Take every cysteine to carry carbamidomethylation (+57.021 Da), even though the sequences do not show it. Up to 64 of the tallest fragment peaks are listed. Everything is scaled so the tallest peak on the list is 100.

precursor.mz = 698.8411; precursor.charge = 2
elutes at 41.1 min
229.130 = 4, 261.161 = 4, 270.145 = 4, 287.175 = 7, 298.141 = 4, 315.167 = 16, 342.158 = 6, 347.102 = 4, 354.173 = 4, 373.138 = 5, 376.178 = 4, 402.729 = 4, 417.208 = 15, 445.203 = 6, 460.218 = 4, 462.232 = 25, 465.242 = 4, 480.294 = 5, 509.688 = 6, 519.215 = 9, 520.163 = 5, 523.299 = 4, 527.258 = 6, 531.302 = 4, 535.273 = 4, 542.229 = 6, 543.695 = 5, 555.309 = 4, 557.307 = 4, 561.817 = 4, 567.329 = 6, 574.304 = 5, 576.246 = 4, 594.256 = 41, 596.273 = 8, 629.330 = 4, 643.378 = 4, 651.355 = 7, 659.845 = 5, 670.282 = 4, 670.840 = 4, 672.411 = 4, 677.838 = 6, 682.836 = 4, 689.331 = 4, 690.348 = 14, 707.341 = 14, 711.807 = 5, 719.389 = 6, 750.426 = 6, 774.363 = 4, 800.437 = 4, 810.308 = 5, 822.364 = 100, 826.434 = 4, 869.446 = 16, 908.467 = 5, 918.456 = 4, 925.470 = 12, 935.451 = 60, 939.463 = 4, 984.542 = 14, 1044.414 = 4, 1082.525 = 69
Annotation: {"y(5)": 594.256, "y(6)": 707.341, "y(6) 2+": 354.173, "y(7)": 822.364, "y(8)": 935.451, "y(9)": 1082.525, "b(3)": 315.167, "b(4)": 462.232, "b(6)": 690.348, "y(5)-H2O": 576.246, "y(6)-H2O": 689.331, "b(3)-NH3": 298.141, "b(4)-NH3": 445.203, "b(5)-H2O": 557.307, "a(3)": 287.175, "internal IF": 261.161, "internal GCE": 347.102}
Sequence: SNIFIDLGCETK [90%]
Modified residues: only the fixed ones; Calculated monoisotopic mass: 1395.6704 Da; Precursor mass error: -2.0 ppm; Intensity explained: 59%; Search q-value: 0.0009; Precursor neutral mass: 1395.668 Da; Order not shown by the fragments: S1-I3, G8-K12

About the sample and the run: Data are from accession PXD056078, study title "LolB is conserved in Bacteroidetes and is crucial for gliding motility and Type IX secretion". In terms of species, the sample is from Flavobacterium johnsoniae. For digestion, trypsin was used. Spectra from timsTOF Pro.